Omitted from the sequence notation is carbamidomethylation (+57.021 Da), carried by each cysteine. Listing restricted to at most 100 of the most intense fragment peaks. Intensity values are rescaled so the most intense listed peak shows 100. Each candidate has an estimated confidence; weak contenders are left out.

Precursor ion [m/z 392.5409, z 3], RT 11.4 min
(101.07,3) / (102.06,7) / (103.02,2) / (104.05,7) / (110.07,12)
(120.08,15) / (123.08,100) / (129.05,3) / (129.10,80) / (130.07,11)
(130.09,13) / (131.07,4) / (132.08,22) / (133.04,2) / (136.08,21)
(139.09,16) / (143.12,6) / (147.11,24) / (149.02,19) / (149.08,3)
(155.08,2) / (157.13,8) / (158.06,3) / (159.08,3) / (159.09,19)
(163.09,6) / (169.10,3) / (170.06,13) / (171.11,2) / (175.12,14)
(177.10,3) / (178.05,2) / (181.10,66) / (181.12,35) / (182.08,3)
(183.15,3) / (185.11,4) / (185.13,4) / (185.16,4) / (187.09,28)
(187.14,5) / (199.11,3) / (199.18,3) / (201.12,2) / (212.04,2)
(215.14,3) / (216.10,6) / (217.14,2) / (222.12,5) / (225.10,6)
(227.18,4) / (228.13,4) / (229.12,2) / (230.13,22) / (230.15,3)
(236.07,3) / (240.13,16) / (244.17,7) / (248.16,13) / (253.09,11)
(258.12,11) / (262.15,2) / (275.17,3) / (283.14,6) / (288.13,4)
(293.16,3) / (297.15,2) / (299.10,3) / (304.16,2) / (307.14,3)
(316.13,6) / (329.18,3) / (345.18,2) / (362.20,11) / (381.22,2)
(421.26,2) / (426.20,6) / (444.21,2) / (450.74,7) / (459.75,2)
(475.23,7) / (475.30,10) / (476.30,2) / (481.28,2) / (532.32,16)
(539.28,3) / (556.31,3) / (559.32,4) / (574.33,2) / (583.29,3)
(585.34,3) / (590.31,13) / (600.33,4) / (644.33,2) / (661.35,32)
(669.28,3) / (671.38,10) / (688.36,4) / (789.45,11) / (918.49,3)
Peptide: AWEKADINTK
Confidence: near certain, 99%
Monoisotopic mass: 1174.5982 Da
Error: +2.2 ppm
Intensity explained: 30%
Assigned peaks: imm E 102.06; y1-H2O 129.10; y1-NH3 130.09; y1 147.11; imm W 159.09; a2 230.13; y2-H2O 230.15; y2 248.16; b2 258.12; internal-EKA 329.18; y3-NH3 345.18; y3 362.20; internal-EKAD 444.21; y8-H2O^2 450.74; y8^2 459.75; y5 590.31; y6-NH3 644.33; y6 661.35; y7 789.45; y8 918.49

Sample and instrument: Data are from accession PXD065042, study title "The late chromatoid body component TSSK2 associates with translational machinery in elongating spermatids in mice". The sample under study is from Mus musculus. Sample conditions: strain: C57BL/6; material: testis lysate; treatment: anti-TSSK2 immunoprecipitation; extract: co-immunoprecipitation on Protein G beads. Enzymatic digestion was performed using trypsin. For these measurements the instrument was Q Exactive HF and fragmentation was done by HCD.